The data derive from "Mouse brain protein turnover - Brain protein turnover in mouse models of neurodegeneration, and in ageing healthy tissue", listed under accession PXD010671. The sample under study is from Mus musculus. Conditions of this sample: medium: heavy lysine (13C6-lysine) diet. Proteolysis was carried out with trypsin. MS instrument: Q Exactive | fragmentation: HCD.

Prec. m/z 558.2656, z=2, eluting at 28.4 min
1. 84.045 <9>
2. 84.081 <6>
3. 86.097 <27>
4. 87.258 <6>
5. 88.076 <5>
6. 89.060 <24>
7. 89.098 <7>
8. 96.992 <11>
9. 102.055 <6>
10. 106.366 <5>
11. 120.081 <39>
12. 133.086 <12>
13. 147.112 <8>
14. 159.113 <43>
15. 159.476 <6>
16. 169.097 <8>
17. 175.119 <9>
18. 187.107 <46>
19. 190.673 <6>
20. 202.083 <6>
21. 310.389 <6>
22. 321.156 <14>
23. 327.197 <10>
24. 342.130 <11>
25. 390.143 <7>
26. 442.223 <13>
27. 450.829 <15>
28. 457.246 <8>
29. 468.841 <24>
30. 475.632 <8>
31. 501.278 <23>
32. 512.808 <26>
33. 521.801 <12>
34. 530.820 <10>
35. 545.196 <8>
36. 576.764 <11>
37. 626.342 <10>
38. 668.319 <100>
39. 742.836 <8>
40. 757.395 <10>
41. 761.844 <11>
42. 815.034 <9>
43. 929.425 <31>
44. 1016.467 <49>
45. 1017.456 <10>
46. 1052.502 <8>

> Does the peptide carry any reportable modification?
Yes, this peptide has a heavy SILAC label on K11.

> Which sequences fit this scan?
1) VSGGFPEDSSK[Label:13C(6)], probability 99%

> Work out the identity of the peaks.
668.319 -> y6; 1016.467 -> y10; 187.107 -> b2; 159.113 -> a2; 120.081 -> imm(F); 929.425 -> y9; 442.223 -> y4; 342.130 -> internal PED; 327.197 -> y3; 84.045 -> imm(E-H2O); 169.097 -> b2-H2O; 102.055 -> imm(E); 202.083 -> internal SGG

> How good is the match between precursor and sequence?
Using the theoretical m/z of 558.2692, one obtains an error of -6.4 ppm.

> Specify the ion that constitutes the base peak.
Identity of m/z 668.319: y6 - the last 6 residues (PEDSSK), charge 1+.

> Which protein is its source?
Syntaxin-7 (Stx7, O70439), residues 128 to 138.